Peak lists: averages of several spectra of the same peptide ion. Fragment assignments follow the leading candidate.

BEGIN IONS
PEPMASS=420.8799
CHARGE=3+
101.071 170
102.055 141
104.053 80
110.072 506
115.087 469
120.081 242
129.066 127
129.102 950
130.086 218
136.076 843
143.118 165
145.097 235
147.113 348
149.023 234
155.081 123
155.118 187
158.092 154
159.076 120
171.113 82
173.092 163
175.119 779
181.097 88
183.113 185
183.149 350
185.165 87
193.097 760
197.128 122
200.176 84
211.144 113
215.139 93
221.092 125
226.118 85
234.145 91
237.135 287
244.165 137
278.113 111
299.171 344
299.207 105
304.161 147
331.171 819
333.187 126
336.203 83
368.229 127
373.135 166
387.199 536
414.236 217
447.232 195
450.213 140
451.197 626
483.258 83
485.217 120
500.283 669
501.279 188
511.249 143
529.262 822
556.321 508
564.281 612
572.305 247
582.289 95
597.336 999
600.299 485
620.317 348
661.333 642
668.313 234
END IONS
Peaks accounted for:
m/z 175.12: y1
m/z 304.16: y2
m/z 451.20: y3
m/z 564.28: y4
m/z 661.33: y5
m/z 331.17: y5++
m/z 299.21: b3
m/z 414.24: b4
m/z 529.26: b5
m/z 600.30: b6
m/z 158.09: y1-NH3
m/z 387.20: y3-CH4SO
m/z 500.28: y4-CH4SO
m/z 597.34: y5-CH4SO
m/z 299.17: y5-CH4SO++
m/z 211.14: b2-NH3
m/z 511.25: b5-H2O
m/z 582.29: b6-H2O
m/z 200.18: a2
m/z 572.31: a6
m/z 373.14: int. ADDA
m/z 102.06: Imm-E
m/z 104.05: Imm-M
m/z 501.28: y4-CH4SO iso1
Possible sequences:
1) KVADDAPLM[Oxidation]ER - 99%
PTMs: oxidation on M9 | Chemical formula: C52H89N15O19S | Theoretical neutral mass: 1259.6180 Da | Explained intensity: 49% | Backbone bonds with an ion: 8 of 10 | Taxon: Escherichia coli | Residues the ladder does not order: K1-A3

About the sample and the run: Sampled organism(s): Escherichia coli. The peptide ions were fragmented by HCD.